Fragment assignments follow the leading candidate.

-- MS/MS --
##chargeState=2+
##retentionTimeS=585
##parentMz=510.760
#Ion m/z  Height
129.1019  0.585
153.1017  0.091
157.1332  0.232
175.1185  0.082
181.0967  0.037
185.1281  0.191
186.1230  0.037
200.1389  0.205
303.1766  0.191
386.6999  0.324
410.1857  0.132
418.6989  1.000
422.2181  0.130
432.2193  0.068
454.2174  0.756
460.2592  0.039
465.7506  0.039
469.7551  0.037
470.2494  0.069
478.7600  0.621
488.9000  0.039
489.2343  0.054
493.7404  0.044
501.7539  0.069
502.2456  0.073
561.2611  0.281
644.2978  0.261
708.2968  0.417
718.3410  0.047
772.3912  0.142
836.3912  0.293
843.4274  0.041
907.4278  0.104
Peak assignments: 175.1185 -> y1 +R, 303.1766 -> y2 +Q, 432.2193 -> y3 +E, 561.2611 -> y4 +E, 708.2968 -> y5 +M[+15.9949], 836.3912 -> y6 +K, 418.6989 -> y6^2, 907.4278 -> y7 +A, 454.2174 -> y7^2, 185.1281 -> b2 +IA, 460.2592 -> b4 +KM[+15.9949], 718.3410 -> b6 +EE, 644.2978 -> y5-CH4SO, 772.3912 -> y6-CH4SO, 386.6999 -> y6-CH4SO^2, 410.1857 -> y6-NH3^2, 843.4274 -> y7-CH4SO, 422.2181 -> y7-CH4SO^2, 157.1332 -> a2, 478.7600 -> prec-CH4SO^2, 501.7539 -> prec-H2O^2, 502.2456 -> prec-NH3^2, 200.1389 -> AK internal
Candidates, best first:
#1 IAKM[+15.9949]EEQR [confident, 99%]
Formula: C41H73N13O15S
Calculated monoisotopic mass: 1019.5070 Da
Matched intensity: 85%
Bonds covered: 7 of 7
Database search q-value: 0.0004
Cleavage: one end was not made by the enzyme
Order not shown by the fragments: none

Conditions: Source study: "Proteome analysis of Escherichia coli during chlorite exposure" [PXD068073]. Derived from Escherichia coli. Digestion enzyme: trypsin. Measurements were performed with Orbitrap Astral as the instrument.